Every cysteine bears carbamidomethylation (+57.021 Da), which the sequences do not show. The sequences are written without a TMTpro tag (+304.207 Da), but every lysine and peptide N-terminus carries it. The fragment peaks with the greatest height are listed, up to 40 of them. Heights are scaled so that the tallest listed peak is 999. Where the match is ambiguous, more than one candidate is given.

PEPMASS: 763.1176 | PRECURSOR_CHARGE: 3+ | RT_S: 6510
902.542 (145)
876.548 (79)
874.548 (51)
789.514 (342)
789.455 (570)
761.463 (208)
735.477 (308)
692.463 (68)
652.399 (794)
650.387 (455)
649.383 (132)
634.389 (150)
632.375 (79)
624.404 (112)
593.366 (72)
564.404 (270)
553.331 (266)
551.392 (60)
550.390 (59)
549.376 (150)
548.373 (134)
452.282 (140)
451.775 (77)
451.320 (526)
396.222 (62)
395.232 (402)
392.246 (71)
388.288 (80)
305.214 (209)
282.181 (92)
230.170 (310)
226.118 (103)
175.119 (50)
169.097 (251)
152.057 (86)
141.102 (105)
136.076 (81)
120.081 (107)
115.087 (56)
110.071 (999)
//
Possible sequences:
* FTVHIPALNNSPQLK, 99%
PTMs: only the fixed ones
Elemental formula: C93[13C]14H173N23[15N]4O27
Error: -1.6 ppm
Explained intensity: 75%
Backbone bonds with an ion: 11 of 14
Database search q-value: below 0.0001
From protein: Sorting nexin-15 (SNX15, Q9NRS6)
Annotation: imm H at 110.071 | imm F at 120.081 | PA-CO internal at 141.102 | PA internal at 169.097 | PQ internal at 226.118 | IPA internal at 282.181 | tag ion at 305.214 | b4^2 at 395.232 | PALN internal at 396.222 | y1 at 451.320 | b5^2 at 451.775 | b1 at 452.282 | b2 at 553.331 | y2 at 564.404 | a3 at 624.404 | b3-H2O at 634.389 | b9^2 at 649.383 | b3 at 652.399 | y3 at 692.463 | a4 at 761.463 | b4 at 789.455 | y4 at 789.514 | a5 at 874.548 | y5 at 876.548 | b5 at 902.542

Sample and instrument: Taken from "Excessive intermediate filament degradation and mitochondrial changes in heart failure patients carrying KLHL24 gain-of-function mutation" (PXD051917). The sample was sourced from Homo sapiens. Peptides were produced with trypsin as the protease. Fragment spectra were generated by HCD and measured on Orbitrap Exploris 480.